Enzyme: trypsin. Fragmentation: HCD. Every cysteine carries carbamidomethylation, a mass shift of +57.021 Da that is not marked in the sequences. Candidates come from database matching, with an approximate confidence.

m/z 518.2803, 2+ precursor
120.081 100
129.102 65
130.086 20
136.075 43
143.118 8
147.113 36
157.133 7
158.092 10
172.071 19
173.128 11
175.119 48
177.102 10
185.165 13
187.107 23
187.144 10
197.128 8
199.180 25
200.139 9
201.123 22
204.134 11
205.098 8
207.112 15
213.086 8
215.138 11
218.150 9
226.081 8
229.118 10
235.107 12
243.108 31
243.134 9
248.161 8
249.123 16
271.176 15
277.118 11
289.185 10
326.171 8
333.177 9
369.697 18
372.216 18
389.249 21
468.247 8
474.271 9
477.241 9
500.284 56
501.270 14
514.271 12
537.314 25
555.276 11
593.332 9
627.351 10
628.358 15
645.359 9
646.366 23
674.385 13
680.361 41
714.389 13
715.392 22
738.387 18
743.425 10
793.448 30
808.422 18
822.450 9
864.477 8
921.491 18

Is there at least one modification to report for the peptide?
The answer is no.

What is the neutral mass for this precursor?
Taking the proton mass 1.00728 off the m/z and then multiplying by 2 gives 1034.546 Da.

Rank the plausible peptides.
NGAISFLEGK - 0.90

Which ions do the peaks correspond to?
120.08 -> imm F, 129.10 -> y1-H2O, 680.36 -> y6, 147.11 -> y1, 243.11 -> b3, 793.45 -> y7, 187.11 -> y2-NH3, 130.09 -> y1-NH3, 172.07 -> b2, 204.13 -> y2, 593.33 -> y5, 333.18 -> y3, 864.48 -> y8, 226.08 -> b3-NH3

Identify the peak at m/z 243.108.
That's b3 at m/z 243.108, in other words the first 3 residues (NGA), charge 1+.

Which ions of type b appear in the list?
b2 and b3.

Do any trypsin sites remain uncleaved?
No, none.

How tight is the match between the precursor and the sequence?
Calculated m/z: 518.2771; error: +6.2 ppm.